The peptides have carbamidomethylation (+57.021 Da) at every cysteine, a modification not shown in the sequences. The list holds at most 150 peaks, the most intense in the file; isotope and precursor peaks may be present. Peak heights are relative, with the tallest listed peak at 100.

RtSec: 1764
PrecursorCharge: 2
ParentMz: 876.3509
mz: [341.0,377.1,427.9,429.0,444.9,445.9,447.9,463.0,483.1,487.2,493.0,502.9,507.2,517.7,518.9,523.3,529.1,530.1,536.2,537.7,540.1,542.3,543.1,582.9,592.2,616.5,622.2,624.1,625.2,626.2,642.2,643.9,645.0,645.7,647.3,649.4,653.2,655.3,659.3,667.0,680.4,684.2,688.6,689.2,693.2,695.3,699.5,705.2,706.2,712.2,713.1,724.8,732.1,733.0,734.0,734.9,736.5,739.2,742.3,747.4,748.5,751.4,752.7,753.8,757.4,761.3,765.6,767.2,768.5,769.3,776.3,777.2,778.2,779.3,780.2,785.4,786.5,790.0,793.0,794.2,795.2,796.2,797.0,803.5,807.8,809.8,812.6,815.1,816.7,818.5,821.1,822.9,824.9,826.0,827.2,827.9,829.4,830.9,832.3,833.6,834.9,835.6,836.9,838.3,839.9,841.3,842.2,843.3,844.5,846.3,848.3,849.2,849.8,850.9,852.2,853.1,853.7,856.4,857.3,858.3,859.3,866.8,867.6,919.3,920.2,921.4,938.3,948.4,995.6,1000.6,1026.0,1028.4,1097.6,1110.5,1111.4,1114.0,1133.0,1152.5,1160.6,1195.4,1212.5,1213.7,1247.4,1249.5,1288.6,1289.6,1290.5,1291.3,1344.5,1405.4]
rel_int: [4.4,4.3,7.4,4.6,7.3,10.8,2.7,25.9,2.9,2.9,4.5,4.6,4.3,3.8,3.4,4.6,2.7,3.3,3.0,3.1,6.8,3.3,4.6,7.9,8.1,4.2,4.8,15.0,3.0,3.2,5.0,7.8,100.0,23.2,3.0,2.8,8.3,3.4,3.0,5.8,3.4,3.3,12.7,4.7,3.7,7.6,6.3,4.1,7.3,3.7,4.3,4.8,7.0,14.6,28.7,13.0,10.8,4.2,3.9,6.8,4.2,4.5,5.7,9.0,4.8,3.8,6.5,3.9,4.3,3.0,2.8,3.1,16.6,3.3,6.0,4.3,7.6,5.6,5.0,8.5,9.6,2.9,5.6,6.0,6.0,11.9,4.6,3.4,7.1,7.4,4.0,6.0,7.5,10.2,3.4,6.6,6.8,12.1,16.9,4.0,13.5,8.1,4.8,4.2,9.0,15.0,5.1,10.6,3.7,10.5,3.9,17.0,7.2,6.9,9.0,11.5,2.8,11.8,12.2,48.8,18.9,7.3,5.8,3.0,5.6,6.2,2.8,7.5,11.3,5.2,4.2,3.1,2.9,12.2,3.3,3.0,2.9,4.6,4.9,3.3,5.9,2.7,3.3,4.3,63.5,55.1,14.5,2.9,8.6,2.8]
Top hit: SCCPHDYPICDTAR (90%)
PTMs: only the fixed ones; Elemental formula: C70H106N22O25S3; Monoisotopic mass: 1750.6862 Da; Precursor mass error: +0.6 ppm; Intensity explained: 10%; Bonds covered: 6 of 13; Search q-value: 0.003; Order taken from the database: S1-C3, P4-H5, P8-C10, D11-T12, A13-R14
Peak assignments: b(4)-H2O 487.2; b(5)-H2O 624.1; b(5)-H2O isotope 625.2; b(5) 642.2; b(10)++ 645.7; b(6)-H2O 739.2; b(12)++ 753.8; b(6) 757.4; y(7) 832.3; y(8) 995.6; y(9) 1110.5; y(9) isotope 1111.4; y(11) 1344.5

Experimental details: The peptides result from digestion with trypsin. Dissociation method: CID. Fragments were measured at unit resolution, so match them within 0.5 m/z.